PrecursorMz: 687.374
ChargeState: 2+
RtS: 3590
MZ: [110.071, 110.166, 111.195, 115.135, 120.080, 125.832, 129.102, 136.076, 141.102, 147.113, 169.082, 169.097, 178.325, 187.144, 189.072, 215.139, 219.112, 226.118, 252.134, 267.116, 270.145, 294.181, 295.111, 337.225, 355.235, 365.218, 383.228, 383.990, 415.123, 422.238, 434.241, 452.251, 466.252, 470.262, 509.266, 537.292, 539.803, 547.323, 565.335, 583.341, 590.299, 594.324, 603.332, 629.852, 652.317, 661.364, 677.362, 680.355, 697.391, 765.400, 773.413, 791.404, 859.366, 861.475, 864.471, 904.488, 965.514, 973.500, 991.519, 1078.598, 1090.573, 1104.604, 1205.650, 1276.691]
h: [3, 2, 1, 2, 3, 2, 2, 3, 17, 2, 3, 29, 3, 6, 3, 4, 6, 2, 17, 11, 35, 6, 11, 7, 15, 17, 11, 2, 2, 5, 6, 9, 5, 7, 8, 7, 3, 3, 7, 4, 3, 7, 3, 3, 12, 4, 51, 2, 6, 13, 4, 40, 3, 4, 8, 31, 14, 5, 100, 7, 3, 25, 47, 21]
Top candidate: PATISLNPASGAFK
Est. probability: 70%
Competing matches: PATLSLNPASGAFK, 30%
The I/L forms fit the peaks equally well.
Precursor neutral mass: 1372.733 Da
Ion assignments (best match): F immonium 120.080; y1-H2O 129.102; a2 141.102; y1 147.113; b2 169.097; int TI-CO 187.144; int TI 215.139; int AF 219.112; b3-H2O 252.134; b3 270.145; y2 294.181; a4 355.235; y3 365.218; b4 383.228; y4 422.238; b5-H2O 452.251; b5 470.262; y5 509.266; b6-H2O 565.335; b6 583.341; y12-H2O++ 594.324; y12++ 603.332; y7 677.362; b7-NH3 680.355; b7 697.391; y8 791.404; y9 904.488; y10-H2O 973.500; y10 991.519; y11 1104.604; y12 1205.650; y13 1276.691

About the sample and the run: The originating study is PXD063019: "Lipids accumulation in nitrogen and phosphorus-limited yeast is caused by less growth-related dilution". The study covers Yarrowia lipolytica and Rhodotorula toruloides. The sample: strain: IFO0880; material: cells; method: label-free data-dependent acquisition, Orbitrap Fusion Lumos. Digestion: trypsin. The technique used to fragment the peptides was HCD.